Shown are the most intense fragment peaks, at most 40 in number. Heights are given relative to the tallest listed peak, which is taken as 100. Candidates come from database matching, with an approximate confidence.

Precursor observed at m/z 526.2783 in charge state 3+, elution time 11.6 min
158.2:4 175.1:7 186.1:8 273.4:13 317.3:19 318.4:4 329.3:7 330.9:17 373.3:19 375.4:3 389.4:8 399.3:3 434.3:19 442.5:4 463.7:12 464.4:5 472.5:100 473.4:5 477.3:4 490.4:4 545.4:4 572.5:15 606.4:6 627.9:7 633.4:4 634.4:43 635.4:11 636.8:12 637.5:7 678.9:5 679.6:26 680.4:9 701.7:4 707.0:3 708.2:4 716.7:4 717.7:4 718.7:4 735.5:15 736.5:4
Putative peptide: (itraq8)-EAEPGEDRTIR (confidence 99%)
PTMs: an iTRAQ 8-plex tag on the N-terminus; Intensity explained: 58%; Backbone bonds with an ion: 6 of 10; From protein: N-alpha-acetyltransferase 30 (Naa30, D3ZWS6); Location: 215-225; Observed mass: 1575.813 Da; Order not fixed by the main ion series: A2-E3, P4-E6, T9-I10
What each peak is:
158.2 4 y1-NH3
175.1 7 y1
186.1 8 unknown
273.4 13 y4++
317.3 19 unknown
318.4 4 unknown
329.3 7 unknown
330.9 17 y5++
373.3 19 unknown
375.4 3 unknown
389.4 8 y3
399.3 3 unknown
434.3 19 b1
442.5 4 unknown
463.7 12 unknown
464.4 5 unknown
472.5 100 y8++
473.4 5 unknown
477.3 4 a2
490.4 4 unknown
545.4 4 y4
572.5 15 y10++
606.4 6 a3
627.9 7 unknown
633.4 4 unknown
634.4 43 b3
635.4 11 b3 iso1
636.8 12 b9-H2O++ or b9-NH3++
637.5 7 unknown
678.9 5 unknown
679.6 26 unknown
680.4 9 unknown
701.7 4 unknown
707.0 3 unknown
708.2 4 unknown
716.7 4 unknown
717.7 4 unknown
718.7 4 unknown
735.5 15 unknown
736.5 4 unknown

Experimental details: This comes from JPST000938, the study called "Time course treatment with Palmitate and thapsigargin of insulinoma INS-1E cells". Taxonomy: Rattus rattus. Sample conditions: material: INS-1E insulinoma cells; strain: INS-1E. Peptides were produced with trypsin as the protease. Peptides were fragmented with CID and the spectra were recorded on LTQ Orbitrap Velos. MS2 resolution: low (0.5 m/z tolerance).